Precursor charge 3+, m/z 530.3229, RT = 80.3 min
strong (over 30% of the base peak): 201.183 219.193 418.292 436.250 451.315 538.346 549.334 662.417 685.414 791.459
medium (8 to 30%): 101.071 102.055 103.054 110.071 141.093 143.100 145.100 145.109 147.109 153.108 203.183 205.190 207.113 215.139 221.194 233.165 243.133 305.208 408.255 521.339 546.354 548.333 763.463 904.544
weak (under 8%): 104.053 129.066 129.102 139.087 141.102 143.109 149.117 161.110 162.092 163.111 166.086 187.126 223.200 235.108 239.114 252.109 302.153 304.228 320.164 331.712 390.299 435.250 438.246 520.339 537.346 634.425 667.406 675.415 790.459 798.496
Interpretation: (itraq8)-MILELFSK(itraq8) (0.99)
Modified residues: an iTRAQ 8-plex tag on the N-terminus and an iTRAQ 8-plex tag on K8; Calculated mass: 1587.9520 Da; Mass error: -3.2 ppm; Matched intensity: 59%; Bond coverage: 7 of 7; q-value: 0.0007; Species: Homo sapiens; Neutral mass: 1587.947 Da; Order not shown by the fragments: none
Assignments: 102.06 imm. E | 104.05 imm. M | 207.11 int(FS-CO) | 215.14 int(LE-CO) | 235.11 int(FS) | 243.13 int(LE) | 305.21 tag ion | 408.26 a1 | 436.25 b1 | 451.32 y1 | 520.34 y2-H2O | 521.34 a2 | 538.35 y2 | 549.33 b2 | 634.43 a3 | 662.42 b3 | 667.41 y3-H2O | 685.41 y3 | 763.46 a4 | 791.46 b4 | 798.50 y4 | 904.54 b5

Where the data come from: The specimen is from Homo sapiens. Experimental condition: material: uterosacral ligament connective tissue. For digestion, trypsin was used. The measurements were made on Q Exactive.